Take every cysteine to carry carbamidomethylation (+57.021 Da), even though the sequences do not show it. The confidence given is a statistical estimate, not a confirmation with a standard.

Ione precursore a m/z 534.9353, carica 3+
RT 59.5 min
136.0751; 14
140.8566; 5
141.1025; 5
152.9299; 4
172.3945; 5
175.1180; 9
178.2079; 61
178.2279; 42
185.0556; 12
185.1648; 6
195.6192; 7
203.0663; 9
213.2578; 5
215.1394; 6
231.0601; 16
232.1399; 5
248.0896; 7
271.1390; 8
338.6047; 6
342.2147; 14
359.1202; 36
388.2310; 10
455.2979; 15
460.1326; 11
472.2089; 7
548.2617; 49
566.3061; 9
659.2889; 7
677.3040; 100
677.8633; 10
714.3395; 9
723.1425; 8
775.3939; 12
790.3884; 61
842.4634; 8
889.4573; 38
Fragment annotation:
ion	m/z
y1	175.1180
y3	388.2310
y4	548.2617
y5	677.3040
y6	790.3884
y7	889.4573
y8++	566.3061
b2	231.0601
b3	359.1202
b4	472.2089
b5	714.3395
y5-H2O	659.2889
y10-H2O++	677.8633
a2	203.0663
int. K(gg)V	342.2147
int. LK(gg)V	455.2979
Best match: DDQLK(gg)VIECNVR
Conf.: 99%
Molecular formula: C65H111N21O24S
Theoretical neutral mass: 1601.7832 Da
Intensity explained: 63%
Species: Homo sapiens

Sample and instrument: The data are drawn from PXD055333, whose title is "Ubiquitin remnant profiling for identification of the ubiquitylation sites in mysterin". This sample is of Homo sapiens origin. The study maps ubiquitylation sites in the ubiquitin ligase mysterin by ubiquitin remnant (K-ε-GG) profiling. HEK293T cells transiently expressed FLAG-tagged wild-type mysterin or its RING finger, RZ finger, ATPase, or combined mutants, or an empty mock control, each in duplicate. Proteins were subjected to digestion with trypsin. MS instrument: Orbitrap Fusion Lumos | fragmentation: HCD.